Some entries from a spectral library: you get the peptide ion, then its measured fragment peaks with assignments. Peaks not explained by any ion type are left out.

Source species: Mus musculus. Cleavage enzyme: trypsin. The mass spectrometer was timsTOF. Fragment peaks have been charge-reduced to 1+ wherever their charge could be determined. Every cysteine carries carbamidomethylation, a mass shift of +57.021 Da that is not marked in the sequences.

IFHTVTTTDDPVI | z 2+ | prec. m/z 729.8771
110.072:0.42 = imm. H
120.081:0.62 = imm. F
132.102:0.18 = y1
213.160:0.09 = y2-H2O
231.170:0.09 = y2
233.166:0.17 = a2
312.155:0.13 = DPV internal
328.223:0.26 = y3
332.109:0.11 = TDD internal
398.219:0.19 = b3
499.268:0.17 = b4
557.264:0.08 = b10-H2O++
580.327:0.17 = b5-H2O
598.336:0.23 = b5
699.382:0.18 = b6
782.422:0.09 = b7-H2O
1016.511:0.12 = b9
1113.519:0.20 = b10-H2O
1131.533:1.00 = b10
Conf.: near certain